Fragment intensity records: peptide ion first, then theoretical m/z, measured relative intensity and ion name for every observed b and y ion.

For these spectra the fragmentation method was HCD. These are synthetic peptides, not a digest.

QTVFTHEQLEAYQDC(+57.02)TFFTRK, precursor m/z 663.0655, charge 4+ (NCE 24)
147.113: 82 (y1)
230.114: 113 (b2)
303.214: 29 (y2)
329.182: 16 (b3)
349.703: 40 (y5(2+))
400.227: 16 (y6(2+))
404.262: 32 (y3)
422.203: 68 (b7(2+))
455.880: 41 (y10(3+))
479.559: 28 (y11(3+))
480.242: 141 (y7(2+))
537.755: 89 (y8(2+))
551.330: 86 (y4)
560.268: 64 (y13(3+))
601.785: 182 (y9(2+))
607.296: 60 (b10(2+))
683.316: 321 (y10(2+))
691.655: 203 (y16(3+))
698.398: 109 (y5)
714.357: 35 (b6)
718.835: 691 (y11(2+))
725.337: 671 (y17(3+))
774.360: 999 (y18(3+))
783.356: 568 (y12(2+))
799.446: 76 (y6)
807.383: 558 (y19(3+))
839.898: 251 (y13(2+))
841.065: 156 (y20(3+))
843.400: 56 (b7)
903.928: 79 (y14(2+))
959.477: 52 (y7)
968.449: 75 (y15(2+))
1074.504: 75 (y8)

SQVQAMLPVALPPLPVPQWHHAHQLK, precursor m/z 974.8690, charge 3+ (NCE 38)
147.113: 39 (y1)
216.098: 999 (b2)
315.166: 258 (b3)
388.255: 61 (y3)
443.225: 97 (b4)
514.262: 266 (b5)
525.314: 175 (y4)
596.352: 140 (y5)
641.334: 164 (y10(2+))
645.302: 78 (b6)
733.410: 233 (y6)
739.394: 77 (y12(2+))
795.936: 28 (y13(2+))
844.463: 30 (y14(2+))
870.469: 183 (y7)
892.989: 409 (y15(2+))
1056.549: 75 (y8)
1281.660: 356 (y10)
1380.728: 32 (y11)
1477.781: 252 (y12)
1590.865: 41 (y13)
1687.918: 94 (y14)
1784.971: 195 (y15)

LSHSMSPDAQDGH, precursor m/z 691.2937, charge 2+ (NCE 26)
156.077: 176 (y1)
201.123: 12 (b2)
213.098: 166 (y2)
328.125: 127 (y3)
338.182: 266 (b3)
425.214: 178 (b4)
456.184: 43 (y4)
527.221: 202 (y5)
556.255: 130 (b5)
591.236: 999 (y11(2+))
634.752: 274 (y12(2+))
642.248: 37 (y6)
643.287: 232 (b6)
739.301: 429 (y7)
826.333: 334 (y8)
855.367: 78 (b8)
926.404: 33 (b9)
957.373: 258 (y9)
1044.405: 432 (y10)
1054.462: 55 (b10)
1169.489: 82 (b11)
1181.464: 16 (y11)
1226.511: 89 (b12)

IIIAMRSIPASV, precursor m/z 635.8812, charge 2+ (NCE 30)
118.086: 148 (y1)
205.118: 349 (y2)
227.175: 580 (b2)
373.208: 842 (y4)
785.470: 226 (b7)
860.466: 180 (y8)
898.554: 828 (b8)
931.503: 443 (y9)
1044.587: 999 (y10)
1066.644: 279 (b10)

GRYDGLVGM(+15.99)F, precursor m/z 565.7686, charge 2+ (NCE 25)
166.086: 225 (y1)
214.130: 14 (b2)
313.122: 222 (y2)
370.143: 375 (y3)
381.201: 21 (b7(2+))
409.711: 182 (b8(2+))
469.212: 205 (y4)
483.229: 175 (b9(2+))
492.220: 64 (b4)
549.242: 30 (b5)
582.296: 14 (y5)
662.326: 407 (b6)
761.394: 999 (b7)
818.416: 619 (b8)
965.451: 370 (b9)

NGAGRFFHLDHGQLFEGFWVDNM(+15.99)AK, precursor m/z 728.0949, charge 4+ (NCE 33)
147.113: 226 (y1)
347.165: 99 (y6(2+))
365.185: 85 (y3)
479.228: 149 (y4)
479.897: 86 (b13(3+))
558.273: 105 (b10(2+))
594.255: 463 (y5)
626.802: 85 (b11(2+))
655.313: 193 (b12(2+))
693.324: 533 (y6)
719.342: 999 (b13(2+))
750.368: 68 (b7)
775.884: 453 (b14(2+))
849.418: 192 (b15(2+))
879.403: 326 (y7)
887.427: 81 (b8)
913.436: 117 (y23(3+))
913.940: 179 (b16(2+))
942.450: 517 (b17(2+))
1000.511: 125 (b9)
1015.985: 178 (b18(2+))
1115.538: 214 (b10)

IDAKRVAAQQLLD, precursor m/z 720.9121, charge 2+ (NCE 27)
134.045: 17 (y1)
229.118: 54 (b2)
247.129: 107 (y2)
300.155: 33 (b3)
360.213: 46 (y3)
488.271: 29 (y4)
541.309: 447 (b10(2+))
584.352: 154 (b5)
597.851: 999 (b11(2+))
606.857: 225 (y11(2+))
654.393: 709 (b12(2+))
683.420: 65 (b6)
754.457: 118 (b7)
825.494: 103 (b8)
953.553: 155 (b9)
1013.574: 45 (y9)
1081.611: 140 (b10)
1194.695: 83 (b11)